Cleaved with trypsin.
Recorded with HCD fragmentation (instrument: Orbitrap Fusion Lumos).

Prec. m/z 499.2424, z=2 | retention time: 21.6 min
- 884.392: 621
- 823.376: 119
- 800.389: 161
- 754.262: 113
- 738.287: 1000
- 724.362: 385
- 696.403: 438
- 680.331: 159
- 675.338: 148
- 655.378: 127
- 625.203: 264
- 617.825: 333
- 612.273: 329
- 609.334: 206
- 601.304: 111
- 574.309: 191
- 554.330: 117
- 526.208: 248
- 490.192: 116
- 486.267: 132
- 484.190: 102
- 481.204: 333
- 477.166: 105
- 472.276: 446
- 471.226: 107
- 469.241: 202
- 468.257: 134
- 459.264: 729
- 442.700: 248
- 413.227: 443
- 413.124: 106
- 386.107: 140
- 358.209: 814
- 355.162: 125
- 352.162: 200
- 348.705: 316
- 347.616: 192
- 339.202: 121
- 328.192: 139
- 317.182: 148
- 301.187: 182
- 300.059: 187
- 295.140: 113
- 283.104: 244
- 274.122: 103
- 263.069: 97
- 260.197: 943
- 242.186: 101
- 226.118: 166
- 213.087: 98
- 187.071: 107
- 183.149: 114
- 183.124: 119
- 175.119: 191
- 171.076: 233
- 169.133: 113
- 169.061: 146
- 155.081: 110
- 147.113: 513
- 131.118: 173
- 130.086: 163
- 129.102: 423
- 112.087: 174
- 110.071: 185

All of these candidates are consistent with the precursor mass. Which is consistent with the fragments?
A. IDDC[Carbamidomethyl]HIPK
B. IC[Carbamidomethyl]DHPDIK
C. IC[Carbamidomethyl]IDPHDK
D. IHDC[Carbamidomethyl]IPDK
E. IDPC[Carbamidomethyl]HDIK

B - IC[Carbamidomethyl]DHPDIK. b and y ions with a match: 3 for A, 10 for B, 5 for C, 5 for D and 5 for E.

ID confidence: 0.99
Peak assignments: b6 at 738.287 | y2 at 260.197 | y7 at 884.392 | y1 at 147.113 | y4 at 472.276 | y1-H2O at 129.102 | y6 at 724.362 | b4 at 526.208 | y7 2+ at 442.700 | y5 at 609.334 | imm(H) at 110.071 | y1-NH3 at 130.086 | internal-C[Carbamidomethyl]DH at 413.124 | b2 at 274.122 | y2-H2O at 242.186